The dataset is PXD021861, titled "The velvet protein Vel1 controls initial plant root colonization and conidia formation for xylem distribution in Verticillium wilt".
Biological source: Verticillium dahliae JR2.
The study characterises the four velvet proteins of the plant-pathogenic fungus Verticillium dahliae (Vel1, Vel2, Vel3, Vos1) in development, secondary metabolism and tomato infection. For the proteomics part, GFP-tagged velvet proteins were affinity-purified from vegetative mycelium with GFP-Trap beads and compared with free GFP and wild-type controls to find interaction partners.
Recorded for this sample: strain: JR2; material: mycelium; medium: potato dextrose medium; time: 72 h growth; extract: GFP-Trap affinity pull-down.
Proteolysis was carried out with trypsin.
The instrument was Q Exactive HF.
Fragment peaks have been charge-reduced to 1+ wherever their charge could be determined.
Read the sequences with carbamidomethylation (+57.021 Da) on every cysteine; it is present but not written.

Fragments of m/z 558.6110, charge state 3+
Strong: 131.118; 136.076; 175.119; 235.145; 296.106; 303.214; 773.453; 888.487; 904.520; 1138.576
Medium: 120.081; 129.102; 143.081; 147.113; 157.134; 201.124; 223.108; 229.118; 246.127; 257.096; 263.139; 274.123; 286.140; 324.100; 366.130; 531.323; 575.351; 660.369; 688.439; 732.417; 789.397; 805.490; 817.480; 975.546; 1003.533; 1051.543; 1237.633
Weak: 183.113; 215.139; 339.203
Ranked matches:
* LCYVSYDLELDKR (secure, 99%)
Modified residues: only the fixed ones; Formula: C74H116N18O24S; Precursor error: -1.1 ppm; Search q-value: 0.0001; Species: Verticillium dahliae
Labelled peaks: 136.076 (imm(Y)), 175.119 (y1), 201.124 (internal DL-CO), 229.118 (internal DL), 235.145 (internal YV-CO), 246.127 (a2), 263.139 (internal YV), 274.123 (b2), 296.106 (internal CY-CO), 303.214 (y2), 324.100 (internal CY), 366.130 (internal SYD), 531.323 (y4), 660.369 (y5), 773.453 (y6), 888.487 (y7), 1051.543 (y8), 1138.576 (y9), 1237.633 (y10)